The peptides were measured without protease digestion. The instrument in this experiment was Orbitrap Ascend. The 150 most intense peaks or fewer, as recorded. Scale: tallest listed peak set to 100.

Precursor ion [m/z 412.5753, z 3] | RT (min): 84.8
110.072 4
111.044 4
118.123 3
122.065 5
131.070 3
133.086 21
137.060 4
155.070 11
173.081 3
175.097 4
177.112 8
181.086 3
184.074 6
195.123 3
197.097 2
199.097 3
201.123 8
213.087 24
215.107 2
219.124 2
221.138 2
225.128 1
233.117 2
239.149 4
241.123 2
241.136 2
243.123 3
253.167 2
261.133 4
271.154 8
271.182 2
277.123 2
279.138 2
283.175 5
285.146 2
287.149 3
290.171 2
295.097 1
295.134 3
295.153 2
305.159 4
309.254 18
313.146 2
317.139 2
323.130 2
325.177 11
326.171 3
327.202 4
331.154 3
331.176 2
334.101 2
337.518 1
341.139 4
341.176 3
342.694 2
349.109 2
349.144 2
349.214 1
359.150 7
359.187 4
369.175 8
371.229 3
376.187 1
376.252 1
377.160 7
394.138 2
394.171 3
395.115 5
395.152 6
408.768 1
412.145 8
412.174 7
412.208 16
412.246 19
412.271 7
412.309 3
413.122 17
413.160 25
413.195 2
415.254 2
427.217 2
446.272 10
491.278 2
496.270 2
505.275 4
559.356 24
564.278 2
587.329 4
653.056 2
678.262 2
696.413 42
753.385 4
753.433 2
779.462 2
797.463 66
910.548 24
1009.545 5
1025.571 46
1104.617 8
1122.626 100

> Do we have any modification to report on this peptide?
The answer is no.

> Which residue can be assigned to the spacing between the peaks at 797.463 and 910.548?
The spacing comes out at 113.085. That corresponds to leucine or isoleucine (L/I), residue mass 113.084.

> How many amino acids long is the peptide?
11 residues.

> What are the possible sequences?
LPDITHLRTGL
Match probability: 99%
Next best: -

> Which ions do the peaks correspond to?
[(1122.626, "y10+"), (797.463, "y7+"), (1025.571, "y9+"), (696.413, "y6+"), (213.087, "int. PD"), (910.548, "y8+"), (559.356, "y5+"), (446.272, "y4+"), (1104.617, "b10+"), (110.072, "imm(H)"), (326.171, "b3+"), (564.278, "int. PDITH"), (427.217, "int. PDIT"), (290.171, "y3+")]

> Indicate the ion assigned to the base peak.
Peak at m/z 1122.626, assigned y10+: the last 10 residues (PDITHLRTGL), charge 1+.